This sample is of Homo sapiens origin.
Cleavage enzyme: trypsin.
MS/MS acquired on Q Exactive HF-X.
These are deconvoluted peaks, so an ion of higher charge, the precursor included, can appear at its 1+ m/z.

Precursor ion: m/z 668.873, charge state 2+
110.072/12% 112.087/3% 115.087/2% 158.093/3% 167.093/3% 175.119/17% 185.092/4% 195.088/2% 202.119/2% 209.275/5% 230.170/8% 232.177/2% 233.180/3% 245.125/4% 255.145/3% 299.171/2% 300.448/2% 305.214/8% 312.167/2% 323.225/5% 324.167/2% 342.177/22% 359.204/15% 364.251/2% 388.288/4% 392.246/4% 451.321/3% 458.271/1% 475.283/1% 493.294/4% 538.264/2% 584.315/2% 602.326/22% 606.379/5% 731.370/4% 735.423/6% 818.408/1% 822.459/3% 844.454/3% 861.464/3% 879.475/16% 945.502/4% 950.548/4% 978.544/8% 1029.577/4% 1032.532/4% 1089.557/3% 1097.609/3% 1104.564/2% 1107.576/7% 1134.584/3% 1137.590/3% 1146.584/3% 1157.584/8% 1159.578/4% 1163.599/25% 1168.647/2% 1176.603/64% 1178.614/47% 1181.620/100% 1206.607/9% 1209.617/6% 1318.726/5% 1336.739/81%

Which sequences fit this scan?
1. [TMTpro]-STLESGVPSR, 99%

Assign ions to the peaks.
ion	m/z
precursor	1336.739
y6	602.326
y3-NH3	342.177
y1	175.119
b6	879.475
y3	359.204
tag ion	305.214
b7	978.544
b4	735.423
b3	606.379
a7	950.548
y9	945.502
b1	392.246
y7	731.370
y2-NH3	245.125
b2	493.294
immonium R-NH3	112.087
y8	844.454
y1-NH3	158.093
b5	822.459
b6-H2O	861.464
y6-H2O	584.315
a1	364.251
y4	458.271
b2-H2O	475.283